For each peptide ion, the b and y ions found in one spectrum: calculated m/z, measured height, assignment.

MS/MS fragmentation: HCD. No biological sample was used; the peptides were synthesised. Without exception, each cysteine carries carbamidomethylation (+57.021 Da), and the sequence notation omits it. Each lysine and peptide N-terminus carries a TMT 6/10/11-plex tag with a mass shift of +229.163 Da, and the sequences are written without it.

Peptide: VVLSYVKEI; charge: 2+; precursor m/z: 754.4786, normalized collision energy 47
329.239|1.00 (b1)
428.307|0.60 (b2)
541.391|0.31 (b3)
618.402|0.17 (y3)
628.423|0.32 (b4)
717.471|0.07 (y4)
791.486|0.10 (b5)
880.534|0.03 (y5)
890.555|0.04 (b6)
967.566|0.06 (y6)
1080.650|0.02 (y7)
1179.719|0.02 (y8)

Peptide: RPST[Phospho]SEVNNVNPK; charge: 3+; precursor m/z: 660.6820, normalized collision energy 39
193.639|0.01 (b1++)
237.168|0.13 (y2++)
285.682|0.03 (b3++)
294.189|0.01 (y3++)
376.189|0.02 (b4++)
376.276|0.43 (y1)
386.271|0.14 (b1)
473.328|1.00 (y2)
484.226|0.11 (b6++)
533.760|0.04 (b7++)
570.356|0.07 (b3)
587.371|0.31 (y3)
590.782|0.10 (b8++)
647.803|0.12 (b9++)
686.440|0.07 (y4)
697.337|0.03 (b10++)
754.359|0.01 (b11++)
800.483|0.03 (y5)
914.526|0.03 (y6)
1013.594|0.01 (y7)

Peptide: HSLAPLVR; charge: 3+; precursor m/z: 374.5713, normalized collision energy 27
175.119|0.12 (y1)
184.118|0.04 (b1++)
227.634|0.21 (b2++)
242.666|0.56 (y4++)
274.187|0.11 (y2)
278.184|0.04 (y5++)
284.176|0.22 (b3++)
319.695|0.10 (b4++)
367.229|0.21 (b1)
387.271|0.20 (y3)
454.261|0.51 (b2)
484.324|1.00 (y4)
555.361|0.27 (y5)
567.345|0.17 (b3)
638.382|0.12 (b4)
668.445|0.02 (y6)

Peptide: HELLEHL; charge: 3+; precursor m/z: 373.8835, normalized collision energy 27
132.102|0.21 (y1)
184.118|0.32 (b1++)
248.639|0.41 (b2++)
256.147|0.03 (y4++)
269.161|0.58 (y2)
305.182|0.33 (b3++)
312.689|0.04 (y5++)
361.724|0.19 (b4++)
367.229|1.00 (b1)
398.203|0.28 (y3)
426.245|0.20 (b5++)
494.774|0.12 (b6++)
496.272|0.74 (b2)
511.287|0.51 (y4)
609.356|0.38 (b3)
624.372|0.20 (y5)
722.440|0.20 (b4)
753.414|0.04 (y6)
851.482|0.39 (b5)